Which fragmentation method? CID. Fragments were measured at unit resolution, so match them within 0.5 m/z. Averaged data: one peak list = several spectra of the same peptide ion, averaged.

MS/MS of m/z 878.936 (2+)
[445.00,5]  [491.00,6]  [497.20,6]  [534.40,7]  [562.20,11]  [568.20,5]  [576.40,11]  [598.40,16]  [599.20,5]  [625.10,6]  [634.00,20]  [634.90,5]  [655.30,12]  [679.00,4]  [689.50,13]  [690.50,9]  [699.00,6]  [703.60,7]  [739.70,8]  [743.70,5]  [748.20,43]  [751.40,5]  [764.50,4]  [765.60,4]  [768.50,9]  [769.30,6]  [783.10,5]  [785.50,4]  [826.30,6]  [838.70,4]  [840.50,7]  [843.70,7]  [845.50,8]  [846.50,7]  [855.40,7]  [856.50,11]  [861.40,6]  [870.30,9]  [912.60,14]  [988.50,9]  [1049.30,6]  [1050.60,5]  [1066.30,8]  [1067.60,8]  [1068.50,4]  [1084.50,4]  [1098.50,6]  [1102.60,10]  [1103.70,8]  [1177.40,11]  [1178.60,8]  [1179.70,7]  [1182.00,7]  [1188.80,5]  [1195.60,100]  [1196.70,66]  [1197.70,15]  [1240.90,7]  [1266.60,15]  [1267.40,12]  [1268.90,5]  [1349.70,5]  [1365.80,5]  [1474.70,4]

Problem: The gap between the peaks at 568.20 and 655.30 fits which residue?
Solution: Difference 87.10, in line with serine (S) (residue mass 87.03).

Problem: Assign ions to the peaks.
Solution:
y4: 497.20
a5: 534.40
b5: 562.20
y5: 568.20
y11++: 598.40
y12++: 634.00
y6: 655.30
y13-H2O++: 689.50
y14++: 748.20
y7-NH3: 751.40
y7: 768.50
b7: 845.50
y8: 855.40
y9: 912.60
b10-H2O: 1084.50
y10: 1098.50
b10: 1102.60
b10 iso1: 1103.70
y11: 1195.60
y11 iso1: 1196.70
y12: 1266.60
y12 iso1: 1267.40

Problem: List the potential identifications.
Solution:
* FDVEAPWGSLSANVHK	confident, 99%

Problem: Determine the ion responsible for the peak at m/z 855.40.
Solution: m/z 855.40 corresponds to y8, i.e. the last 8 residues (SLSANVHK), charge 1+.

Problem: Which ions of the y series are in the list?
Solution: y4, y5, y6, y7, y8, y9, y10, y11, y12 and y14.

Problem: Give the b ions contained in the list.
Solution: b5, b7 and b10.

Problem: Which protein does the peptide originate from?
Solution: UvrABC system protein A (uvrA, P0A698), residues 330 to 345.